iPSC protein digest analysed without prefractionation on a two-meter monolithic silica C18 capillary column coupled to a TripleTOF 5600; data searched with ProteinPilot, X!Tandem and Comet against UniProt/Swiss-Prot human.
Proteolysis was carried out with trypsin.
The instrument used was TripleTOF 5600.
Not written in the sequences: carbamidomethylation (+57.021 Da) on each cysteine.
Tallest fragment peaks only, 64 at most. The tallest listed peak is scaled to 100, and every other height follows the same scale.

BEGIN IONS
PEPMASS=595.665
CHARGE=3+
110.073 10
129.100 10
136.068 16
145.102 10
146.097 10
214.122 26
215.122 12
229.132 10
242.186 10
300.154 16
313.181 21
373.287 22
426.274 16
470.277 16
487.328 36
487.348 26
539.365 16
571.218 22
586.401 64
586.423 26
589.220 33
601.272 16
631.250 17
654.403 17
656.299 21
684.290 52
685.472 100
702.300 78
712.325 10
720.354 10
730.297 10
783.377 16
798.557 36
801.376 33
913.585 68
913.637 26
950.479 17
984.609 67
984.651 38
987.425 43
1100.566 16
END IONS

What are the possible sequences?
TAADDDLVADLVVNILK
Confidence: 99%

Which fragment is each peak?
214.122 is internal VN, 373.287 is y3, 487.328 is y4, 586.401 is y5, 589.220 is b6, 684.290 is b7-H2O, 685.472 is y6, 702.300 is b7, 798.557 is y7, 801.376 is b8, 913.585 is y8

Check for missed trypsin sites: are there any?
Count: 0.

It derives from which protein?
Nucleolar pre-ribosomal-associated protein 1 (URB1, O60287), residues 349 to 365.